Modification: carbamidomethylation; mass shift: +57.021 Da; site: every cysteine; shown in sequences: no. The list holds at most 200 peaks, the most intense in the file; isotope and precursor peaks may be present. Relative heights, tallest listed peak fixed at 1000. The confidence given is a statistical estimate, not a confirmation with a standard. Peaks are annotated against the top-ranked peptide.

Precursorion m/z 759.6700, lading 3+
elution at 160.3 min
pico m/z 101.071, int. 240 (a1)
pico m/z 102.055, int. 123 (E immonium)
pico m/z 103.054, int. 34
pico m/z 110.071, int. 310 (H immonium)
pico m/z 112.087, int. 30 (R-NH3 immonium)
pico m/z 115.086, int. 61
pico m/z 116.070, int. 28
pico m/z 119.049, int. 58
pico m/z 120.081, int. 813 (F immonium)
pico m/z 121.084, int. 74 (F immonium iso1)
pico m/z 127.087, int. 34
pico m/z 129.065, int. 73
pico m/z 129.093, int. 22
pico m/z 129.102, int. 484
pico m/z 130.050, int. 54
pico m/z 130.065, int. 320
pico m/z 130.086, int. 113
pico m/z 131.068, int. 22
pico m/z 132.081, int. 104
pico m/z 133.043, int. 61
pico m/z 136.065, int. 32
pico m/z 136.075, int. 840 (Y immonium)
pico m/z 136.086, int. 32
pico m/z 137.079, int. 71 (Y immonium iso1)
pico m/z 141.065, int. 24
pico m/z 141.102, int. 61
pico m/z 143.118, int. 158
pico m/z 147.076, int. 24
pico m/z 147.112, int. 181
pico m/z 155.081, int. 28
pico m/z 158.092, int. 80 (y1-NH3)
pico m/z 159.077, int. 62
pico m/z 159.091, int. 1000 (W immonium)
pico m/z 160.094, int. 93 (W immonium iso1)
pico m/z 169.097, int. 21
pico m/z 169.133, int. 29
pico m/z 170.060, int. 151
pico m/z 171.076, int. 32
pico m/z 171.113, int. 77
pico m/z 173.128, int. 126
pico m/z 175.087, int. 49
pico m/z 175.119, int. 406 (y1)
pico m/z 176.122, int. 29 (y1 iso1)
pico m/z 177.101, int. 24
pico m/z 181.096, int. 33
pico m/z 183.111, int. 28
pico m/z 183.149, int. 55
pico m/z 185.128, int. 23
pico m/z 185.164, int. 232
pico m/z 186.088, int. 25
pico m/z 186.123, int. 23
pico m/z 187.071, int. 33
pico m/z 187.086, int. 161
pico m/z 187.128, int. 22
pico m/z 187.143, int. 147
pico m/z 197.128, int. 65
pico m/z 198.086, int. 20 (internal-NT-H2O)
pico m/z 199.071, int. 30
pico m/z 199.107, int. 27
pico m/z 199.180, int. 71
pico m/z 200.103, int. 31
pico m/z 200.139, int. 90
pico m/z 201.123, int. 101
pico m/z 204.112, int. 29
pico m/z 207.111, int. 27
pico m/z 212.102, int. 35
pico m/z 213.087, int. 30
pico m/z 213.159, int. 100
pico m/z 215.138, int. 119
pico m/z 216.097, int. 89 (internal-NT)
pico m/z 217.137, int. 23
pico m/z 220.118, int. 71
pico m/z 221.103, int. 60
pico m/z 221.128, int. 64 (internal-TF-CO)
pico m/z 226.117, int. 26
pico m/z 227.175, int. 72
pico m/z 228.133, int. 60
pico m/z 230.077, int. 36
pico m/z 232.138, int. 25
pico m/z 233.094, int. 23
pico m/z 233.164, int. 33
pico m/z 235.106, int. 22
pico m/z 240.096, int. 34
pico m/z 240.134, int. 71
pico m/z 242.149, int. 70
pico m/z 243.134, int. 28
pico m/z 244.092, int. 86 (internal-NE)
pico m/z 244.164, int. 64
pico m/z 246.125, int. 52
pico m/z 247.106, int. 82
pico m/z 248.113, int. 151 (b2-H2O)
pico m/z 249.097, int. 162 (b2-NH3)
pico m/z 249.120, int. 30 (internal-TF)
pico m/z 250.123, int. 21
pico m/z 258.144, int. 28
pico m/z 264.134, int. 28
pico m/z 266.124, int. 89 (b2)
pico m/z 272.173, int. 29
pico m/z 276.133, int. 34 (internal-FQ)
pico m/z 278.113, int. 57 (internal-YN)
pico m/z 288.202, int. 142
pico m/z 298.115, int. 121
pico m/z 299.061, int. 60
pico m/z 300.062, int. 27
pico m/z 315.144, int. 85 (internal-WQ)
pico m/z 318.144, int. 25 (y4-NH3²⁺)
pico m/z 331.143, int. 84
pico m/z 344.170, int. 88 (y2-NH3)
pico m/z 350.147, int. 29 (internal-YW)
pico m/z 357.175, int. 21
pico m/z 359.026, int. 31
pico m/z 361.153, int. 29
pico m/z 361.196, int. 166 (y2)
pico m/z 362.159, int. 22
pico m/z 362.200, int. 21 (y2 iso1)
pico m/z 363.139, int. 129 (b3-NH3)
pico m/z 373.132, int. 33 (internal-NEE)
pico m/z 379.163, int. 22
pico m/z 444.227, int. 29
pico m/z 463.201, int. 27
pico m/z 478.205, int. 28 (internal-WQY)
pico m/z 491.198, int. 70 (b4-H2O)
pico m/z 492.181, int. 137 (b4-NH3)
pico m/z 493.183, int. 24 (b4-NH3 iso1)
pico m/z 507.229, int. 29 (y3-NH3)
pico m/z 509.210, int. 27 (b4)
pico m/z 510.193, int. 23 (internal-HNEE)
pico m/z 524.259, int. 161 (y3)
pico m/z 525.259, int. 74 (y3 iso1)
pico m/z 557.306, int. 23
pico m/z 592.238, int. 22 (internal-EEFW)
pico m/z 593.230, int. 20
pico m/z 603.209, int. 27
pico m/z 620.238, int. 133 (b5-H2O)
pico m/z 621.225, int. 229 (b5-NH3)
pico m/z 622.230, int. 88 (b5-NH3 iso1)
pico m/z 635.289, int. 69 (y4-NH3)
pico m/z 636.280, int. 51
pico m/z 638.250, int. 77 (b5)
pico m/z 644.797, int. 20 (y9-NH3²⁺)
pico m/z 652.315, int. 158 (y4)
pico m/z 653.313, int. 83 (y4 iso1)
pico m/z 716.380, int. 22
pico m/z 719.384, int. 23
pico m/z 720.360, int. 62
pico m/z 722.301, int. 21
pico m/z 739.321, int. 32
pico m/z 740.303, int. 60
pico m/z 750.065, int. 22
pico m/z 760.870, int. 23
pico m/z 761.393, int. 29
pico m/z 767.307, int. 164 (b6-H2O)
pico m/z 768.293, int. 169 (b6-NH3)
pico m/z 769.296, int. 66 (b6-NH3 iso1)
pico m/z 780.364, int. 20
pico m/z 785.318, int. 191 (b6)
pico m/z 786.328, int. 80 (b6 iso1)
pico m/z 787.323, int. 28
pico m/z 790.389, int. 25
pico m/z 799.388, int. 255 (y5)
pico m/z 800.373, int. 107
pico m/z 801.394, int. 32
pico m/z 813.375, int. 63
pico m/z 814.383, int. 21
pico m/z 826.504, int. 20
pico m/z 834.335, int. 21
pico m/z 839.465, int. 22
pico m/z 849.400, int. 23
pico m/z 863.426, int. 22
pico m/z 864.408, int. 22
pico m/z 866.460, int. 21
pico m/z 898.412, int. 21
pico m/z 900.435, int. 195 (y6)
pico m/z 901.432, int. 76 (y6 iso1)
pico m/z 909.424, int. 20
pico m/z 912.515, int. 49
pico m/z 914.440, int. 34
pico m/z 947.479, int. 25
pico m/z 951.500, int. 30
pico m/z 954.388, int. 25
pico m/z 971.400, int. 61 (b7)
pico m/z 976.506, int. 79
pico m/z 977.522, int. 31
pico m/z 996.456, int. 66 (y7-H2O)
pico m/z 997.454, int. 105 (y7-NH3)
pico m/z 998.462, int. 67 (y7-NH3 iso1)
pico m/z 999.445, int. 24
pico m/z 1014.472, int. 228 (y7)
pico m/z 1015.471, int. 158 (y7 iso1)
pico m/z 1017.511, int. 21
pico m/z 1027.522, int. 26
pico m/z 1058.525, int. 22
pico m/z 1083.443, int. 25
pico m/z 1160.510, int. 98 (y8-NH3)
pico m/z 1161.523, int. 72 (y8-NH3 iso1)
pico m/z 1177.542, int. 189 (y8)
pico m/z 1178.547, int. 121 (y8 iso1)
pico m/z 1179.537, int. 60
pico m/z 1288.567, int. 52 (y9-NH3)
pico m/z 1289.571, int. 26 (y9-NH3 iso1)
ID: QHNEEFWQYNTFQYWR at M+1
Match probability: 90%
Runners-up: none
Intensity explained: 57%
Backbone bonds with an ion: 13 of 15
From protein: Uncharacterized protein C9orf40 (C9orf40, Q8IXQ3)
Protein's organism: Homo sapiens
Order taken from the database: Q1-H2, N3-E4

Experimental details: Origin (species): Homo sapiens. Sample details: strain: ZR-75-1; material: cultured breast cancer cells; health: breast carcinoma cell line; method: label-free LC-MS/MS, Q Exactive. Proteins were digested with trypsin. Precursor fragmentation: HCD.